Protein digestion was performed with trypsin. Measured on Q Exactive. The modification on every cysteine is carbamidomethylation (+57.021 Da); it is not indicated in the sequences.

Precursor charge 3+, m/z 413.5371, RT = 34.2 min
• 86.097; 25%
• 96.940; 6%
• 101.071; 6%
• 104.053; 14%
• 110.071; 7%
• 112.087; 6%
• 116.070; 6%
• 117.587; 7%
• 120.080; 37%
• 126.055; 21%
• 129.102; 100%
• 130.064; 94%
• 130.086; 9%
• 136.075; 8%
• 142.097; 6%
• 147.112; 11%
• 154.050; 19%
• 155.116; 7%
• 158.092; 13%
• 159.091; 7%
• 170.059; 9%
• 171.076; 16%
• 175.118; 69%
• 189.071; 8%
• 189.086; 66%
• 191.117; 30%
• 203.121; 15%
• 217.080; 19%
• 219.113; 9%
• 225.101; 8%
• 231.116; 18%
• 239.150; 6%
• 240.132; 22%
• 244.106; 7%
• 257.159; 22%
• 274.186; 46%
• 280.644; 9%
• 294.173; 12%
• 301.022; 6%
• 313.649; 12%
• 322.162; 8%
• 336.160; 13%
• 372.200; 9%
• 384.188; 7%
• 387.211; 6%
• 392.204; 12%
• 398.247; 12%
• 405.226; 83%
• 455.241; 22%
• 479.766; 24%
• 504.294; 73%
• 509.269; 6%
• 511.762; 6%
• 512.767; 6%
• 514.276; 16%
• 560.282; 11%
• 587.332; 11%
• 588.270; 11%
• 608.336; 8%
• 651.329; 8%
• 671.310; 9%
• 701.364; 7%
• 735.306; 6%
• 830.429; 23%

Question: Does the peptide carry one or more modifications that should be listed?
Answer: Yes (oxidation on M6).

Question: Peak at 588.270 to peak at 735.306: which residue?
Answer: The separation is 147.036, consistent with methionine (M) with oxidation at residue mass 147.035.

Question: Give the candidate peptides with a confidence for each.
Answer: SEKGWM[Oxidation]VMVR
Match confidence: confident

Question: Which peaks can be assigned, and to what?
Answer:
175.118 y1
274.186 y2
405.226 y3
203.121 y3 2+
504.294 y4
651.329 y5
511.762 y8 2+
217.080 b2
588.270 b5
735.306 b6
158.092 y1-NH3
257.159 y2-NH3
587.332 y5-CH4SO
830.429 y7-CH4SO
479.766 y8-CH4SO 2+
384.188 b4-H2O
671.310 b6-CH4SO
189.086 a2
560.282 a5
392.204 prec-CH4SO 3+
372.200 internal KGW
104.053 imm(M)
112.087 imm(R-NH3)
159.091 imm(W)

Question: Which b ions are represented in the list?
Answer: b2, b5 and b6.

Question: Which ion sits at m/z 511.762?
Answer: The signal at m/z 511.762 is annotated y8 2+: the last 8 residues (KGWMVMVR), charge 2+.

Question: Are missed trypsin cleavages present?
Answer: The chain stayed uncut after K3, which makes 1.

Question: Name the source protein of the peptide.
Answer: Putative Nitrite oxidoreductase, alpha subunit (NITMOv2_4033, A0A0K2GIJ5), residues 791 to 800 (other genes whose proteins hold it: 4).